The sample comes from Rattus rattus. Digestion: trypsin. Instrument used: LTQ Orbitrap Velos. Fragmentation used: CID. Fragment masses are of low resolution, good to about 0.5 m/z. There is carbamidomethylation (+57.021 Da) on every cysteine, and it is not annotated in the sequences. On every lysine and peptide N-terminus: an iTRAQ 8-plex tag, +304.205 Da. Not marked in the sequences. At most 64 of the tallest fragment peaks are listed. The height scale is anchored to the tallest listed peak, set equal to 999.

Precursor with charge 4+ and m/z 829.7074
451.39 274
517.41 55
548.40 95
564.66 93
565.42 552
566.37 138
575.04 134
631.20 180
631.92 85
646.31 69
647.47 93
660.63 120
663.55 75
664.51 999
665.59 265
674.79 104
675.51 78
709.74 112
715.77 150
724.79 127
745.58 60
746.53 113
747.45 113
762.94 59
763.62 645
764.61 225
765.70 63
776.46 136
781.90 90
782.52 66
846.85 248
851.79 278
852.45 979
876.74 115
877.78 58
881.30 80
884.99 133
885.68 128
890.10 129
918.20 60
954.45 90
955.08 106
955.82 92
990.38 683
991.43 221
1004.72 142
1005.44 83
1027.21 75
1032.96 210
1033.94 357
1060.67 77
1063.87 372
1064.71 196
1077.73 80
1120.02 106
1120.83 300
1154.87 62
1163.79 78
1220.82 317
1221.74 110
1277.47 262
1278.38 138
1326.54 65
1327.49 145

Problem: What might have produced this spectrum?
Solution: RM(ox)AQLLDLSVDESEAFLSNLVVNK
Reliability: near certain, 99%

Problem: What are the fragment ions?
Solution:
451.39: y1
517.41: b6^2
548.40: y2-NH3
565.42: y2
566.37: y2+i
575.04: b7^2
647.47: y3-NH3
664.51: y3
665.59: y3+i
745.58: y4-H2O
746.53: y4-NH3
763.62: y4
764.61: y4+i
781.90: b11^2
846.85: b12^2
876.74: y5
890.10: b13^2
954.45: b14^2
990.38: b15^2
1060.67: y7-NH3
1063.87: b16^2
1077.73: y7
1120.02: b17^2
1154.87: b18-H2O^2
1163.79: b18^2
1220.82: b19^2
1277.47: b20^2

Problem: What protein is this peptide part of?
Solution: 26S proteasome non-ATPase regulatory subunit 12 (Psmd12, Q5XIC6, Rattus norvegicus), residues 377 to 400 (not unique: other genes encoding it, 1).

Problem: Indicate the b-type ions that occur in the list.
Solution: b6, b7, b11, b12, b13, b14, b15, b16, b17, b18, b19 and b20.

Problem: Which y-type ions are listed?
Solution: y1, y2, y3, y4, y5 and y7.

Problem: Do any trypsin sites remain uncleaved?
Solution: Missed cleavages: 1; C-terminal to R1.